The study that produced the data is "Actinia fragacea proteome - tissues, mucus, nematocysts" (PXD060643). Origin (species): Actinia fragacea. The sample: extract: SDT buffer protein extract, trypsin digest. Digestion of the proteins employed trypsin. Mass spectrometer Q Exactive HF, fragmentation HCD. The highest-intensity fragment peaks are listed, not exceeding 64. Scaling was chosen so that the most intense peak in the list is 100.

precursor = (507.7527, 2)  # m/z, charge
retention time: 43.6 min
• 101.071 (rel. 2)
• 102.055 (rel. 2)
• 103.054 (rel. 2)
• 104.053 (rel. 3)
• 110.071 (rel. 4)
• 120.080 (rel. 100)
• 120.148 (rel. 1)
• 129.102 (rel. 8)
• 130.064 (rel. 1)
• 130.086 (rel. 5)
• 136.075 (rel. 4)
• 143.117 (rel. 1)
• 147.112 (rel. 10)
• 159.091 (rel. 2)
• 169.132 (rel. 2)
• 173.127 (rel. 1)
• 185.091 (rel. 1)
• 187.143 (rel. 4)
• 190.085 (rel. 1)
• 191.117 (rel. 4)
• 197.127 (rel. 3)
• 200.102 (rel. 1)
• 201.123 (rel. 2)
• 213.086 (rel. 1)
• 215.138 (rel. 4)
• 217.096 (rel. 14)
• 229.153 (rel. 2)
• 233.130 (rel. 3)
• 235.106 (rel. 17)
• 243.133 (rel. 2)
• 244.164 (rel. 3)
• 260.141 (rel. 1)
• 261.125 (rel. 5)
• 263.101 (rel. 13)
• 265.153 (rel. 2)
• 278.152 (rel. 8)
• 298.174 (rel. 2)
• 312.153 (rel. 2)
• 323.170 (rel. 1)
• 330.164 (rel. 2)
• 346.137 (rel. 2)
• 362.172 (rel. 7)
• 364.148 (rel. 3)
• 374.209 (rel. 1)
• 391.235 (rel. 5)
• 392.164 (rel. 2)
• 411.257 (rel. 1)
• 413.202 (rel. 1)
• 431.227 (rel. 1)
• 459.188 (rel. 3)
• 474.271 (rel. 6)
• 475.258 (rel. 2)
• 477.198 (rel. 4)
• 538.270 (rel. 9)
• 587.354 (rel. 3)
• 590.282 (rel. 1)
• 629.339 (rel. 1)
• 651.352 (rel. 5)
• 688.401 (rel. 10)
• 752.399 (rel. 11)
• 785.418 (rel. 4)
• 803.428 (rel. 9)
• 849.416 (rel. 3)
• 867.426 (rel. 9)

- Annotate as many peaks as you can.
  immonium F: 120.080
a(2): 235.106
b(2): 263.101
y(6): 752.399
y(6)-CH4SO: 688.401
y(1): 147.112
y(7): 867.426
y(7)-CH4SO: 803.428
y(4): 538.270
y(2): 278.152
y(1)-H2O: 129.102
internal TIM(ox): 362.172
y(4)-CH4SO: 474.271
y(2)-NH3: 261.125
y(3): 391.235
y(1)-NH3: 130.086
y(5): 651.352
internal DTIM(ox): 477.198
internal TI: 215.138
internal TI-CO: 187.143
y(5)-CH4SO: 587.354
y(7)-H2O: 849.416
immonium M: 104.053
internal TI-H2O: 197.127
b(3): 364.148
internal TIM(ox)I: 475.258
internal DTI-H2O: 312.153
internal M(ox)IM: 392.164
b(3)-H2O: 346.137
internal DTI: 330.164
y(2)-H2O: 260.141
y(3)-NH3: 374.209

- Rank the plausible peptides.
  FDTIM(ox)IMK, 0.99

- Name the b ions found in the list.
  b2 and b3.

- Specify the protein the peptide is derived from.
  Gelsolin-like protein 1 isoform X1 (LOC116300252, A0A6P8IE70, Actinia tenebrosa), residues 143 to 150.

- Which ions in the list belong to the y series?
  y1, y2, y3, y4, y5, y6 and y7.

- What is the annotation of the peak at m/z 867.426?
  m/z 867.426 corresponds to y(7), i.e. the last 7 residues (DTIMIMK), charge 1+.